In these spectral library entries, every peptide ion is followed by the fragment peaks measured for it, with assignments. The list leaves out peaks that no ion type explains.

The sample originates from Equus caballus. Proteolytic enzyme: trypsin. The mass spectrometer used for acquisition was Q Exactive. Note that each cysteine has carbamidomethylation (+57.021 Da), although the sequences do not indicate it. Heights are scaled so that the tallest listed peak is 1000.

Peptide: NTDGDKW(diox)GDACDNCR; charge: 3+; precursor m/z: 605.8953
	112.0873(52) <immonium R-NH3>
	133.0433(294) <immonium C(cam)>
	145.0610(60) <internal DG-CO>
	158.0926(85) <y1-NH3>
	173.0560(164) <internal DG>
	175.1192(262) <y1>
	188.1032(536) <a2>
	189.0872(60) <internal TD-CO>
	198.0877(143) <b2-H2O>
	199.0717(243) <b2-NH3>
	216.0982(337) <b2>
	217.0823(84) <internal TD>
	244.1294(168) <internal DK>
	276.0657(47) <internal CD>
	318.1232(112) <y2-NH3>
	335.1498(191) <y2>
	347.1718(137) <internal KW(diox)>
	390.1077(46) <internal CDN>
	432.1663(123) <y3-NH3>
	449.1930(712) <y3>
	519.2208(118) <internal GDKW(diox)>
	547.1918(71) <y4-NH3>
	564.2202(550) <y4>
	707.2244(74) <y5-NH3>
	724.2507(639) <y5>
	795.2877(665) <y6>
	910.3157(167) <y7>
	949.3271(46) <y8-H2O>
	967.3362(1000) <y8>
	1167.3956(204) <y9-H2O>
	1185.4066(199) <y9>
Estimated confidence: 90%